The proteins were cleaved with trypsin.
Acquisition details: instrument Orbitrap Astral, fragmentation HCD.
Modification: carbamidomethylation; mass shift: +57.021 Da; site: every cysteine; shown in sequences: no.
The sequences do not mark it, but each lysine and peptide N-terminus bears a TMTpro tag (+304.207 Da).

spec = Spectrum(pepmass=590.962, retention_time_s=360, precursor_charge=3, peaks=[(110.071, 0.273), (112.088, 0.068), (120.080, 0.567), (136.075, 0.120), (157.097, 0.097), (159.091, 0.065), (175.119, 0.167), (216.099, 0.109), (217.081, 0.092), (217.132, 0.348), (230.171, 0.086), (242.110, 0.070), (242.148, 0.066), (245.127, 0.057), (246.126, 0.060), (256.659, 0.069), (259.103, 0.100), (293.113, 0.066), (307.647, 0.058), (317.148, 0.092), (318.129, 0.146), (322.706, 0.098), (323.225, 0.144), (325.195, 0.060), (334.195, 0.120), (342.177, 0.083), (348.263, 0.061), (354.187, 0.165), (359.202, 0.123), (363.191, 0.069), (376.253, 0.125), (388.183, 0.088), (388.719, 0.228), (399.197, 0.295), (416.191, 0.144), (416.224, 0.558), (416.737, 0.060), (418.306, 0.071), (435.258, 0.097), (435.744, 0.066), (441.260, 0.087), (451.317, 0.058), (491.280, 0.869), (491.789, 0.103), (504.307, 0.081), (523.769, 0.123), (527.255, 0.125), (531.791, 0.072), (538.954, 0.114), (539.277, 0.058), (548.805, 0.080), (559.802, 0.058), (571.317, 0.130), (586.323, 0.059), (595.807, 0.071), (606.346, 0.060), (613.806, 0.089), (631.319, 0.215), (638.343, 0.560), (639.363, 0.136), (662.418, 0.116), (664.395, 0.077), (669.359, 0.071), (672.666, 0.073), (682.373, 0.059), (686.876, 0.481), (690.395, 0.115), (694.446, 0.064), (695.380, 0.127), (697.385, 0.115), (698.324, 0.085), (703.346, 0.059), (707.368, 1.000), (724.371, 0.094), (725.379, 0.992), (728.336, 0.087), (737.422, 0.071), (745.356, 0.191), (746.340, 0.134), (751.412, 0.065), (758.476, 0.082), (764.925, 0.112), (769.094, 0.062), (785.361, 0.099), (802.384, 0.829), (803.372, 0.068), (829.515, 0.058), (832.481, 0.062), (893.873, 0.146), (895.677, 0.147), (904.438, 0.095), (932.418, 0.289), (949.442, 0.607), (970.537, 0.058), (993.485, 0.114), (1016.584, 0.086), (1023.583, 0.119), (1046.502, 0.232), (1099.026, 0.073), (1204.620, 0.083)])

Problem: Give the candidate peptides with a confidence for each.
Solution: ADFSPFGNSQGPSR
Match probability: 0.99

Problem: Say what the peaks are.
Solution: 112.088 -> immonium R-NH3, 120.080 -> immonium F, 175.119 -> y1, 216.099 -> internal SQ, 245.127 -> y2-NH3, 259.103 -> internal GNS, 307.647 -> y6-NH3 2+, 342.177 -> y3-NH3, 348.263 -> a1, 359.202 -> y3, 376.253 -> b1, 399.197 -> y4-NH3, 416.191 -> internal PFGN, 416.224 -> y4, 491.280 -> b2, 527.255 -> y5-NH3, 631.319 -> y6, 638.343 -> b3, 697.385 -> a4, 698.324 -> y13 2+, 707.368 -> b4-H2O, 725.379 -> b4, 728.336 -> y7-NH3, 745.356 -> y7, 785.361 -> y8-NH3, 802.384 -> y8, 932.418 -> y9-NH3, 949.442 -> y9, 1046.502 -> y10

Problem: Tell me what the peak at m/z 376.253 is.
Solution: m/z 376.253 corresponds to b1, i.e. the first residue (A), charge 1+.

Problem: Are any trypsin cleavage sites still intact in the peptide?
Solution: None.

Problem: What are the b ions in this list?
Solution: b1, b2, b3 and b4.